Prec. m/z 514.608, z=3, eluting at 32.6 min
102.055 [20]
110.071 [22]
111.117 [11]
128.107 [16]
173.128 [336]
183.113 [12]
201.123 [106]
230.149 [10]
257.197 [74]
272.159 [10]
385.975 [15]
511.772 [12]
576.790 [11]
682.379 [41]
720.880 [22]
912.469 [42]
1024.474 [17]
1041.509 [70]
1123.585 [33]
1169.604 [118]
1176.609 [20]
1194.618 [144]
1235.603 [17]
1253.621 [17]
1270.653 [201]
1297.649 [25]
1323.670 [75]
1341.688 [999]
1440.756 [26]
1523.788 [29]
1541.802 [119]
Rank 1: TVATKETEGFRRF
Confidence: 0.99
Mods: none
Elemental formula: C68H108N20O21
Calculated monoisotopic mass: 1540.7998 Da
Matched intensity: 84%
Backbone bonds with an ion: 7 of 12
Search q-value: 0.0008
Observed mass: 1540.802 Da
Fragment assignments: 682.379 y5; 912.469 y7; 1041.509 y8; 1169.604 y9; 1270.653 y10; 1341.688 y11; 1440.756 y12; 720.880 y12++; 201.123 b2; 272.159 b3; 1024.474 y8-NH3; 576.790 y9-NH3++; 1253.621 y10-NH3; 1323.670 y11-H2O; 183.113 b2-H2O; 173.128 a2; 1541.802 p; 230.149 int(TK); 102.055 immonium E

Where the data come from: Species in the dataset: Homo sapiens and Mus musculus. The peptides under study were measured in the absence of a protease digestion step. The data come from Q Exactive.